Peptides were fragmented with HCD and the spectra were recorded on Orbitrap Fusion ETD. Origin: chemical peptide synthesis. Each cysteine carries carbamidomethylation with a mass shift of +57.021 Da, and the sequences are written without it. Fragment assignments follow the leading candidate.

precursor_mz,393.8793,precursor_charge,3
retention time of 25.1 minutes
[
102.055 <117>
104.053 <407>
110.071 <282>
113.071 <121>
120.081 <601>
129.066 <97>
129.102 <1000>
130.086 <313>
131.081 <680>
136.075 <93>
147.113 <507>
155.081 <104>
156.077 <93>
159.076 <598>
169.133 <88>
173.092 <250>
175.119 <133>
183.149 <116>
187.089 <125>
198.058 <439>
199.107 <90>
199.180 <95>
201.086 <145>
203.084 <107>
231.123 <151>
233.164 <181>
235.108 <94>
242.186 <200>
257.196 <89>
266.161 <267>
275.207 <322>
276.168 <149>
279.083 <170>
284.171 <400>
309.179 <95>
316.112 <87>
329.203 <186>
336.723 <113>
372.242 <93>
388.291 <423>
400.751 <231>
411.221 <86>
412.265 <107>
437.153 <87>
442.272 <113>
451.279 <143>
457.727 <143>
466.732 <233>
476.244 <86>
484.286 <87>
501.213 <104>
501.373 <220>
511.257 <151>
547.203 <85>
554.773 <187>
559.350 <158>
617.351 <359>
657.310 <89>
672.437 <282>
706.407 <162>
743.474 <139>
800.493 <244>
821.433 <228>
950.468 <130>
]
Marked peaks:
- M immonium, 104.053
- y1-H2O, 129.102
- y1-NH3, 130.086
- y1, 147.113
- y2-H2O, 257.196
- y2, 275.207
- b2, 279.083
- y6++, 336.723
- y7++, 372.242
- y3, 388.291
- y8++, 400.751
- b4, 437.153
- y9-H2O++, 442.272
- y9++, 451.279
- b6-CH4SO, 501.213
- y4, 501.373
- b6-H2O, 547.203
- y6, 672.437
- y7, 743.474
- y8, 800.493
First choice: M(+15.99)MTGAGNILKK
Match confidence: 0.65
Close rivals: MM(+15.99)TGAGNILKK, probability 0.35
Measured neutral mass: 1178.616 Da